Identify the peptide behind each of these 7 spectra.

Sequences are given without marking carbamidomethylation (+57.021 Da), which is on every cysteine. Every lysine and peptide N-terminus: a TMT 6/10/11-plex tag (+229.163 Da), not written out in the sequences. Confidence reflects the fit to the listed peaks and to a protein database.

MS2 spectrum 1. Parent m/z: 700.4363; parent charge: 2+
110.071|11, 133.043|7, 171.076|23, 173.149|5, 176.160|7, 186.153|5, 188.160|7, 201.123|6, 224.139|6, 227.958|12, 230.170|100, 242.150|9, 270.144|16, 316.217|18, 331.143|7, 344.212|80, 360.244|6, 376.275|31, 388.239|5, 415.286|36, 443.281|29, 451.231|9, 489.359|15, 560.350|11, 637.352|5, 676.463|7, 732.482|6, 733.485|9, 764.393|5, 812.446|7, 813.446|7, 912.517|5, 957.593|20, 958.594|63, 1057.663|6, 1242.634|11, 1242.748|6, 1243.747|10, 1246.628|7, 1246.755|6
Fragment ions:
mz,ion
230.170,intact tag
316.217,a(1)
344.212,b(1)
376.275,y(1)
415.286,a(2)
443.281,b(2)
489.359,y(2)
732.482,y(5)
812.446,b(7)
957.593,y(8)
First choice: NVPGAGSVIK
Match confidence: firm
Matched intensity: 53%

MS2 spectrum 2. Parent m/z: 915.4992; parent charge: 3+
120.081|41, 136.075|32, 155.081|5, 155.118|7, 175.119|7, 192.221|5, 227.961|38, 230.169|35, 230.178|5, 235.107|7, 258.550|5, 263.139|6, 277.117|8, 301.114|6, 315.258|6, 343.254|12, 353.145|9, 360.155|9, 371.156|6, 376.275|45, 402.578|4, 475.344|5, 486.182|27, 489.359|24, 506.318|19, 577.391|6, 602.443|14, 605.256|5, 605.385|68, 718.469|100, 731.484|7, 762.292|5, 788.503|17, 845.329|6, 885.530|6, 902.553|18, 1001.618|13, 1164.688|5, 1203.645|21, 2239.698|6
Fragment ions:
mz,ion
120.081,imm(F)
136.075,imm(Y)
155.081,internal PG
230.169,intact tag
263.139,internal YV
277.117,internal FE
301.114,internal NGE
315.258,a(1)
343.254,b(1)
371.156,internal PGSE
376.275,y(1)
486.182,internal PGSED
489.359,y(2)
506.318,b(2)
577.391,a(3)
602.443,y(3)
605.385,b(3)
718.469,b(4)
731.484,y(4)
788.503,y(5)
885.530,y(6)-NH3
902.553,y(6)
1001.618,y(7)
1164.688,y(8)
1203.645,b(9)
First choice: LYVIPGSEDFETYVNGELLK
Match confidence: firm
Matched intensity: 82%

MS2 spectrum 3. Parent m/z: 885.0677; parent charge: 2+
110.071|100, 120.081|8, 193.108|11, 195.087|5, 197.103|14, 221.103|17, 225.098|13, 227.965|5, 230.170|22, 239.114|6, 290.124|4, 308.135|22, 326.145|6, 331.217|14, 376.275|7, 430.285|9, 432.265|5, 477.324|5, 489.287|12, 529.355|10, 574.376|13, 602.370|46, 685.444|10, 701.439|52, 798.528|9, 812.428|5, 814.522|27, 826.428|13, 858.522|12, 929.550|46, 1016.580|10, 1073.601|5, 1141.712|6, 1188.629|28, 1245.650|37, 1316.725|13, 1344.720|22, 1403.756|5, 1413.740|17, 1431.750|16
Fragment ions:
mz,ion
230.170,intact tag
331.217,b(1)
376.275,y(1)
430.285,b(2)
477.324,y(2)
529.355,b(3)
685.444,b(5)
798.528,b(6)
858.522,y(6)
1141.712,y(9)
First choice: TVVVGLIGPNITK
Match confidence: good
Matched intensity: 15%

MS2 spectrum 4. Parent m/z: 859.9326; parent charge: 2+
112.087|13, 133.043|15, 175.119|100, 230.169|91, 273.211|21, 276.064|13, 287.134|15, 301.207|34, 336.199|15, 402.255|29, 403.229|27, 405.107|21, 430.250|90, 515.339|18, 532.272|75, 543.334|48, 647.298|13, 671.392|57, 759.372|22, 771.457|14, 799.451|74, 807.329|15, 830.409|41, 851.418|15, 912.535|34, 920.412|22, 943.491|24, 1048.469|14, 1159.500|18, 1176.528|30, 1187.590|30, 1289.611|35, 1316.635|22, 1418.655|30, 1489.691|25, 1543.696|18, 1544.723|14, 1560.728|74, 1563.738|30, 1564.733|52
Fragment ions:
mz,ion
112.087,imm(R-NH3)
133.043,imm(C(cam))
175.119,y(1)
230.169,intact tag
273.211,a(1)
276.064,internal CD
287.134,y(2)-NH3
301.207,b(1)
402.255,a(2)
403.229,y(3)
405.107,internal CDE
430.250,b(2)
515.339,a(3)
532.272,y(4)
543.334,b(3)
647.298,y(5)
671.392,b(4)
771.457,a(5)
799.451,b(5)
807.329,y(6)
851.418,prec-NH3++
912.535,b(6)
920.412,y(7)
1048.469,y(8)
1159.500,y(9)-NH3
1176.528,y(9)
1187.590,b(8)
1289.611,y(10)
1316.635,b(9)
1418.655,y(11)
First choice: AEIQQLCDEVER
Match confidence: firm
Matched intensity: 77%

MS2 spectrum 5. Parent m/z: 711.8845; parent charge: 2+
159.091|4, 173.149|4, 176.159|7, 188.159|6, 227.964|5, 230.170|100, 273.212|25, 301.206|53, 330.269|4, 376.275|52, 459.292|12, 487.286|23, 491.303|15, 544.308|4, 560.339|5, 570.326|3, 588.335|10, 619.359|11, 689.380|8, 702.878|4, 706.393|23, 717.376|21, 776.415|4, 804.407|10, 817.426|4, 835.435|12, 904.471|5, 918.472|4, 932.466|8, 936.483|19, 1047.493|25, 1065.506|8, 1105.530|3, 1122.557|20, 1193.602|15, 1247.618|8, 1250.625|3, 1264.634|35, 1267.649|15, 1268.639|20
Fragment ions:
mz,ion
159.091,imm(W)
230.170,intact tag
273.212,a(1)
301.206,b(1)
376.275,y(1)
459.292,a(2)
487.286,b(2)
491.303,y(2)
560.339,a(3)
570.326,b(3)-H2O
588.335,b(3)
619.359,y(3)
689.380,a(4)
702.878,prec-H2O++
706.393,y(4)
717.376,b(4)
776.415,a(5)
804.407,b(5)
817.426,y(5)-H2O
835.435,y(5)
904.471,a(6)
918.472,y(6)-H2O
932.466,b(6)
936.483,y(6)
1047.493,b(7)
1105.530,y(7)-NH3
1122.557,y(7)
First choice: AWTESQDK
Match confidence: firm
Matched intensity: 79%

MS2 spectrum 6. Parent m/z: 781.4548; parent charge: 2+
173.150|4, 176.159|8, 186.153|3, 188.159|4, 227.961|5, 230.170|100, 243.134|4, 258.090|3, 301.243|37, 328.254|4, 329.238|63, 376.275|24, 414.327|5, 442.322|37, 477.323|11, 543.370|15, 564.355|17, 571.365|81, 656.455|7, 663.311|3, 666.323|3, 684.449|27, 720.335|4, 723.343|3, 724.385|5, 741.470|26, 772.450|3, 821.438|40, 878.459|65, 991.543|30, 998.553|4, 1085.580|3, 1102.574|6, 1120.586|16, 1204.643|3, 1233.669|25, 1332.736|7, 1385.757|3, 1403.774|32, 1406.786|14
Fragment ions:
mz,ion
230.170,intact tag
243.134,internal LE
258.090,internal PC
301.243,a(1)
329.238,b(1)
376.275,y(1)
414.327,a(2)
442.322,b(2)
477.323,y(2)
543.370,a(3)
564.355,y(3)
571.365,b(3)
656.455,a(4)
684.449,b(4)
724.385,y(4)
741.470,b(5)
772.450,prec-H2O++
821.438,y(5)
878.459,y(6)
991.543,y(7)
998.553,b(7)
1085.580,b(8)
1102.574,y(8)-H2O
1120.586,y(8)
1233.669,y(9)
First choice: VLELGPCSTK
Match confidence: firm
Matched intensity: 87%

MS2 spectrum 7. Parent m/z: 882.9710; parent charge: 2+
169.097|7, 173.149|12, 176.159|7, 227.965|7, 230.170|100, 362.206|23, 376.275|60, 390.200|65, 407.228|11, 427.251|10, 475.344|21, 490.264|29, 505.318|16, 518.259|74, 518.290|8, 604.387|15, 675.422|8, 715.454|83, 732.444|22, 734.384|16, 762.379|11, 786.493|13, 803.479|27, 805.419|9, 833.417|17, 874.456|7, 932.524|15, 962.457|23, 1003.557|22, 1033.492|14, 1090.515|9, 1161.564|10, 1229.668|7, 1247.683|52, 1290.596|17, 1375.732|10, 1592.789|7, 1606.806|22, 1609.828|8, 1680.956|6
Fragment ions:
mz,ion
230.170,intact tag
362.206,a(1)
376.275,y(1)
390.200,b(1)
475.344,y(2)
490.264,a(2)
518.259,b(2)
604.387,y(3)
675.422,y(4)
732.444,y(5)
734.384,a(4)
762.379,b(4)
803.479,y(6)
805.419,a(5)
833.417,b(5)
874.456,prec-NH3++
932.524,y(7)
962.457,b(6)
1003.557,y(8)
1033.492,b(7)
1090.515,b(8)
1161.564,b(9)
1229.668,y(10)-H2O
1247.683,y(10)
1290.596,b(10)
1375.732,y(11)
First choice: CQPFAEAGAEVK
Match confidence: firm
Matched intensity: 76%

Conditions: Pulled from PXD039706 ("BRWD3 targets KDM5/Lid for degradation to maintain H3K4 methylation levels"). The specimen is from Drosophila melanogaster. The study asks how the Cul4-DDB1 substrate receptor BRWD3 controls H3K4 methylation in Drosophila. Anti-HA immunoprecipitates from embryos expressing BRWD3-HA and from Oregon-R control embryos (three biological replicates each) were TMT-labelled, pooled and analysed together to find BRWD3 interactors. The sample: material: embryos; time: 18-24 h after egg laying; extract: anti-HA immunoprecipitation; mixed conditions: BRWD3-HA IP and Oregon-R control IP, 3 replicates each. Proteolytic enzyme: trypsin. The spectra come from Orbitrap Fusion, and fragmentation was by HCD.